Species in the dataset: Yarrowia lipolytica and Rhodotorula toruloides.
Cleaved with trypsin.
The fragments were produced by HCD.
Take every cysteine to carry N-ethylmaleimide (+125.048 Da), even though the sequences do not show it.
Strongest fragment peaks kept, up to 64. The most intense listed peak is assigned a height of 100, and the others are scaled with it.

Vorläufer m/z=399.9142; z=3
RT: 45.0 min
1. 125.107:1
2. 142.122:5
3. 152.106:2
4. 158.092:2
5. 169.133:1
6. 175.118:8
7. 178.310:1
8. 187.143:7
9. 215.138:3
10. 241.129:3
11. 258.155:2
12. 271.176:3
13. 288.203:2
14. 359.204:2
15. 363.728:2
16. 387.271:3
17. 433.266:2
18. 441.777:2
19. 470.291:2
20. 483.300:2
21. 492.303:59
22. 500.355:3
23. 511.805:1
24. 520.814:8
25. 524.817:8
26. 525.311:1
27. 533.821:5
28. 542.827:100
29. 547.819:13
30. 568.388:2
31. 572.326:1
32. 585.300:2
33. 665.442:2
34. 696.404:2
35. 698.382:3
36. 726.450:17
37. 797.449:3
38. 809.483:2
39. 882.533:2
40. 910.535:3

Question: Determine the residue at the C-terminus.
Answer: Arginine, i.e. R.

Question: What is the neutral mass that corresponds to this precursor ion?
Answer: First m/z − 1.00728, then × 3: 1196.721 Da.

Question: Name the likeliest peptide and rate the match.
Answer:
1. LTTRPELVLR, 99%

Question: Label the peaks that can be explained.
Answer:
ion	m/z
y1 +R	175.118
y2 +L	288.203
y3 +V	387.271
y4 +L	500.355
y6 +PE	726.450
y6++	363.728
y7++ +R	441.777
y8++ +T	492.303
y9++ +T	542.827
b2 +LT	215.138
b6	698.382
b8 +LV	910.535
y1-NH3	158.092
y2-NH3	271.176
y7-NH3++	433.266
y8-H2O++	483.300
y9-H2O++	533.821
a2	187.143
int TR	258.155
int TTR	359.204

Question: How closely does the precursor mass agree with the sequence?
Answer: Calculated m/z: 399.9153; error: -2.8 ppm.

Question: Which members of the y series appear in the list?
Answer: y1, y2, y3, y4, y6, y7, y8 and y9.

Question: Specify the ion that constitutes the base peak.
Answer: That peak, m/z 542.827, is y9++: the last 9 residues (TTRPELVLR), charge 2+.

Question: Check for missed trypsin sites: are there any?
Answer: No.